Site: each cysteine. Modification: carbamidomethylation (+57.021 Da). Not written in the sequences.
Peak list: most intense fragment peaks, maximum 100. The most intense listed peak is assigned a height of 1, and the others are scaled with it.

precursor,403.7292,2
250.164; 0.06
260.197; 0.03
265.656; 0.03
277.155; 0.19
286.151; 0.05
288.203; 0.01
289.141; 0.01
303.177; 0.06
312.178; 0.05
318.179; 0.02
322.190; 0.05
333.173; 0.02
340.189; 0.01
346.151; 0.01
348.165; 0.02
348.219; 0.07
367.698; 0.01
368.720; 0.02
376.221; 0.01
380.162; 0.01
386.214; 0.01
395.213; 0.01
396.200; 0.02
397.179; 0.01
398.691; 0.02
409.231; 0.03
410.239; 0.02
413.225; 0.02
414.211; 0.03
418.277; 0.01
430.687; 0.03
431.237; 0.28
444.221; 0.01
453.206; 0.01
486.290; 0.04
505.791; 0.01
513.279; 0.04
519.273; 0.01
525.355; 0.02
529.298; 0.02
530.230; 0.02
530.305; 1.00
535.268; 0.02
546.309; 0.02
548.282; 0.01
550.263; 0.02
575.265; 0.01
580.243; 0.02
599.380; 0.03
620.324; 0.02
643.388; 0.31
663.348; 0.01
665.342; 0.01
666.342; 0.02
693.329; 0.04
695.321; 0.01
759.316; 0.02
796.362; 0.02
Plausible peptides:
#1 YLVAGGAR | almost certain, 99%
PTMs: none | Intensity explained: 66% | Protein match: Uncharacterized protein (MXAN_2191, Q1DAA9) | Protein's organism: Myxococcus xanthus | Measured neutral mass: 805.444 Da | Order not fixed by the main ion series: A4-G5, G6-R8
Annotation: 303.177 [y3]; 431.237 [y5]; 530.305 [y6]; 265.656 [y6++]; 643.388 [y7]; 277.155 [b2]; 376.221 [b3]; 286.151 [y3-NH3]; 414.211 [y5-NH3]; 513.279 [y6-NH3]; 395.213 [precursor-NH3++]

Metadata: The sample material stems from Myxococcus xanthus DK 1622. The study asks how the phosphorylated single-domain response regulator EpsW activates exopolysaccharide biosynthesis in Myxococcus xanthus. It compares whole-cell proteomes of an epsW deletion mutant and wild type, and uses MiniTurbo proximity labelling (mTurbo-EpsW versus an sfGFP-mTurbo control) in wild type, difE and difD difG mutant backgrounds to find EpsW interaction partners. Sample details: strain: DK1622 background; material: cells. Proteolytic enzyme: trypsin. Recorded with HCD fragmentation (instrument: Orbitrap Exploris 480).